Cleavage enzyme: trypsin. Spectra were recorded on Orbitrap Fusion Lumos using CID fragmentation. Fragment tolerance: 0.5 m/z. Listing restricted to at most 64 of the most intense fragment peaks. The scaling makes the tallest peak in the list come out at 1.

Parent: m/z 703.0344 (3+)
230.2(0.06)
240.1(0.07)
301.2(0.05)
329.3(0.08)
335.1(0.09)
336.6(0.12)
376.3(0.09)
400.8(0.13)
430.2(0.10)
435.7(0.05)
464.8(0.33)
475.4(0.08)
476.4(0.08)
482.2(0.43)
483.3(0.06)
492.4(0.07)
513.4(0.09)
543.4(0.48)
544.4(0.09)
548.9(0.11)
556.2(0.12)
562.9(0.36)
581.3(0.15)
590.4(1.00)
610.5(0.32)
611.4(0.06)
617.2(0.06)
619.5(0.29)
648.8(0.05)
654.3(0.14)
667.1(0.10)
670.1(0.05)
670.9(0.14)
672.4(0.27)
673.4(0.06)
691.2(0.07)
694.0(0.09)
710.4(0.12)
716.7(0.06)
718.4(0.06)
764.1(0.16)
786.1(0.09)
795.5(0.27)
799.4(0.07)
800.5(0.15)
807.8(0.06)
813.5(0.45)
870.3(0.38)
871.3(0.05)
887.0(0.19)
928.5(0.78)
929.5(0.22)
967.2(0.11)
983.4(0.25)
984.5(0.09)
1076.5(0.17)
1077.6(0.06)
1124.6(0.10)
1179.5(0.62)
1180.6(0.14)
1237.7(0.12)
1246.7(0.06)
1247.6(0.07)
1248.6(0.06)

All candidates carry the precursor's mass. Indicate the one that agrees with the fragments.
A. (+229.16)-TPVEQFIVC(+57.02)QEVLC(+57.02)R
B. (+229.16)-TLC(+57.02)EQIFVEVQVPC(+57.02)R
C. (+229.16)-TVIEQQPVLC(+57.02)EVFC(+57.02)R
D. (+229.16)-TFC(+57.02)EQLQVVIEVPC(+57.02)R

Candidate C, (+229.16)-TVIEQQPVLC(+57.02)EVFC(+57.02)R. Matched fragment ions of the b and y series: 2 for A, 3 for B, 19 for C and 2 for D.

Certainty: 0.99
Fragment ions: 335.1 is y2, 400.8 is b5++, 430.2 is b2, 435.7 is y6++, 464.8 is b6++, 482.2 is y3, 492.4 is y7++, 513.4 is b7++, 543.4 is b3, 544.4 is b3 isotope, 562.9 is b8++, 581.3 is y4, 590.4 is y9++, 610.5 is b9-H2O++, 619.5 is b9++, 654.3 is y10++, 672.4 is b4, 673.4 is b4 isotope, 710.4 is y5, 718.4 is y11++, 764.1 is b11++, 800.5 is b5, 813.5 is b12++, 870.3 is y6, 871.3 is y6 isotope, 887.0 is b13++, 928.5 is b6, 929.5 is b6 isotope, 967.2 is b14++, 983.4 is y7, 984.5 is y7 isotope, 1124.6 is b8, 1179.5 is y9, 1180.6 is y9 isotope, 1237.7 is b9